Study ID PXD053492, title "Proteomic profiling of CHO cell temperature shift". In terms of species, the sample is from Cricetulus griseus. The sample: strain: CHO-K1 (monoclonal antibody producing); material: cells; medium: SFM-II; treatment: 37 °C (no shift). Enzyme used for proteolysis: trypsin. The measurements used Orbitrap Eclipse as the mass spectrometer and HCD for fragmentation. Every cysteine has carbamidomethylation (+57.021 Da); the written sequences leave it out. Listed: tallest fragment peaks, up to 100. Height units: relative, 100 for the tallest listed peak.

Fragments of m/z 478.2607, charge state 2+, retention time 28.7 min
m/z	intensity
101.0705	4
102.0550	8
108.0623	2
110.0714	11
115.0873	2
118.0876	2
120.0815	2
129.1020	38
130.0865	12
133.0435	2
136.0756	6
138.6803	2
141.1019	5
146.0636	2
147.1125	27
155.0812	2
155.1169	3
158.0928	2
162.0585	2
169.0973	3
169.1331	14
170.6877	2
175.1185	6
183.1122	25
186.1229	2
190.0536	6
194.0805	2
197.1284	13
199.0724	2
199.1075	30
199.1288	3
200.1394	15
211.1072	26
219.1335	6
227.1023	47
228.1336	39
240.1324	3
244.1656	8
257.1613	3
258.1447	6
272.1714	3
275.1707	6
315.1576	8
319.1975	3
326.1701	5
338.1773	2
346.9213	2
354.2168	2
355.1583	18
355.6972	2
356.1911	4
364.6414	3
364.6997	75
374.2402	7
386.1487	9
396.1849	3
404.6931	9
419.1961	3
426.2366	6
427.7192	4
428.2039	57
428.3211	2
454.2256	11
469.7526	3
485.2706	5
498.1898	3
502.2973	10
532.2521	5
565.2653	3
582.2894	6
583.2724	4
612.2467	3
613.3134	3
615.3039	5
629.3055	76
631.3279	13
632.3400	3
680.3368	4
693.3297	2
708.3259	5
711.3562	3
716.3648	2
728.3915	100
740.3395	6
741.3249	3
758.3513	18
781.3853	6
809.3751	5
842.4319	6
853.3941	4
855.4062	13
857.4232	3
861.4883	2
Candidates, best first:
  LNPEQVQK (confidence 0.99)
Elemental formula: C41H70N12O14; Explained intensity: 46%; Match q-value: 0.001; Neutral mass: 954.507 Da
Fragment annotation: imm Q (101.0705), imm E (102.0550), y1-H2O (129.1020), y1-NH3 (130.0865), y1 (147.1125), a2 (200.1394), b2-NH3 (211.1072), b2 (228.1336), y2-H2O (257.1613), y2-NH3 (258.1447), y2 (275.1707), internal-PEQ (355.1583), y6-H2O^2 (355.6972), internal-QVQ (356.1911), y6^2 (364.6997), y3 (374.2402), a4 (426.2366), b4 (454.2256), prec-NH3^2 (469.7526), y4-NH3 (485.2706), y4 (502.2973), b5-NH3 (565.2653), b5 (582.2894), y6 (728.3915), y7 (842.4319)
Likely interfering peptide: VPEPCQPK, charge 2, m/z 477.74; its peaks: b2 (197.1284), y2 (244.1656), b3 (326.1701), y4 (532.2521), y5 (629.3055), y6 (758.3513), y7 (855.4062)